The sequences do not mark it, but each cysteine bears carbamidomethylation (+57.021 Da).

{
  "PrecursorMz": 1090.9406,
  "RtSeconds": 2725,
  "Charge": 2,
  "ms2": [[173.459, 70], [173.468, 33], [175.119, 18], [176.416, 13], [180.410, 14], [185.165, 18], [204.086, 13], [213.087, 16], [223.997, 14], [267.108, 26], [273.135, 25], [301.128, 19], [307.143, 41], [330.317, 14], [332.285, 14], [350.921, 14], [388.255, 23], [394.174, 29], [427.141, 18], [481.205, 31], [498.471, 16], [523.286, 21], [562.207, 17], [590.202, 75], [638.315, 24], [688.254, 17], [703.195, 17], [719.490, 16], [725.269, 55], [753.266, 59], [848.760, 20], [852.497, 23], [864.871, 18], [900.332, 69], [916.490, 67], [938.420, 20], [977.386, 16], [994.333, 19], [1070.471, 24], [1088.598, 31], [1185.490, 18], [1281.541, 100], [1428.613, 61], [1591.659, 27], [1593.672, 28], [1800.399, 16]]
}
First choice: YCEHYFPDMTENLSSCK (confidence 0.99)
Molecular formula: C93H133N23O32S3
Calculated monoisotopic mass: 2179.8649 Da
Error: +0.8 ppm
Intensity explained: 48%
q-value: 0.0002
Neutral mass: 2179.867 Da
Residues the ladder does not order: Y1-E3, P7-M9, T10-L13, C16-K17
Marked peaks: y2 = 307.143; y3 = 394.174; int(CEH) = 427.141; y4 = 481.205; a4 = 562.207; b4 = 590.202; int(PDMTEN) = 688.254; a5 = 725.269; b5 = 753.266; y14 2+ = 864.871; b6 = 900.332; y8 = 938.420; y11 = 1281.541; y12 = 1428.613; y13 = 1591.659

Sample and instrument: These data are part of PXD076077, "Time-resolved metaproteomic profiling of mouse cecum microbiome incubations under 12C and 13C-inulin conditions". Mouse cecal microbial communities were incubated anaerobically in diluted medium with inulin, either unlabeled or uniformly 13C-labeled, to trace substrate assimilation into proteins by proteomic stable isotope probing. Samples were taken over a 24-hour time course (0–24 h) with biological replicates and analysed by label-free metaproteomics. Protease: trypsin. How were the spectra acquired? On Orbitrap Fusion, using HCD.